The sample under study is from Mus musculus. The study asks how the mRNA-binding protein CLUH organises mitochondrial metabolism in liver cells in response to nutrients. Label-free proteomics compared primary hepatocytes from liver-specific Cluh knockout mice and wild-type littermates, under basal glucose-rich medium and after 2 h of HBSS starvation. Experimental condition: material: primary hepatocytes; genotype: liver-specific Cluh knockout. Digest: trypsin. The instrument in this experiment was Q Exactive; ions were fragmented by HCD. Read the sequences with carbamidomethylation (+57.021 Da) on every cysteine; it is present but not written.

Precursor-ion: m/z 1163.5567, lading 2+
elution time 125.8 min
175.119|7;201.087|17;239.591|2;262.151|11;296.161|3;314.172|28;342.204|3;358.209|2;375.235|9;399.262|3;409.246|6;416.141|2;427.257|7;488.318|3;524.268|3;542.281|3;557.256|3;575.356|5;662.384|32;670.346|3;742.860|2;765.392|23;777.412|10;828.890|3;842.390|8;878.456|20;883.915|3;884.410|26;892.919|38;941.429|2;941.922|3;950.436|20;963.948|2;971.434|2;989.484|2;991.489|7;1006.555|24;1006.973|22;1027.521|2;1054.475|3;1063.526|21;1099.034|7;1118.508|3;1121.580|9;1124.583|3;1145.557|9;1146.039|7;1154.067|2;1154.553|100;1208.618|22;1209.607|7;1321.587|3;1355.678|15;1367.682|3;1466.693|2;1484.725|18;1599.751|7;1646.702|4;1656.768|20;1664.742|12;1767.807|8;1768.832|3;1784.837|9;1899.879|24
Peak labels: 175.119 = y1 +R | 262.151 = y2 +S | 375.235 = y3 +L | 488.318 = y4 +L | 575.356 = y5 +S | 662.384 = y6 +S | 777.412 = y7 +D | 878.456 = y8 +T | 1006.555 = y9 +K | 1121.580 = y10 +D | 1208.618 = y11 +S | 1355.678 = y12 +F | 1484.725 = y13 +E | 742.860 = y13++ | 1599.751 = y14 +D | 1656.768 = y15 +G | 828.890 = y15++ | 1784.837 = y16 +Q | 892.919 = y16++ | 1899.879 = y17 +D | 950.436 = y17++ | 1006.973 = y18++ +I | 1063.526 = y19++ +L | 1099.034 = y20++ +A | 201.087 = b2 +EA | 314.172 = b3 +L | 427.257 = b4 +I | 542.281 = b5 +D | 670.346 = b6 +Q | 842.390 = b8 +GD | 971.434 = b9 +E | 1118.508 = b10 +F | 1664.742 = b15 | 358.209 = y3-NH3 | 1466.693 = y13-H2O | 1767.807 = y16-NH3 | 883.915 = y16-H2O++ | 884.410 = y16-NH3++ | 941.429 = y17-H2O++ | 941.922 = y17-NH3++ | 296.161 = b3-H2O | 409.246 = b4-H2O | 524.268 = b5-H2O | 1646.702 = b15-H2O | 399.262 = a4 | 1154.553 = precursor-H2O++ | 342.204 = internal LID | 416.141 = internal DQGD
Ranked matches:
* EALIDQGDEFSDKTDSSLLSR (very strong, 99%)
Modified residues: none
Chemical formula: C97H156N26O40
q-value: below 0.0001
Protein match: Cytochrome P450 2C70 (Cyp2c70, Q91W64)
Species: Mus musculus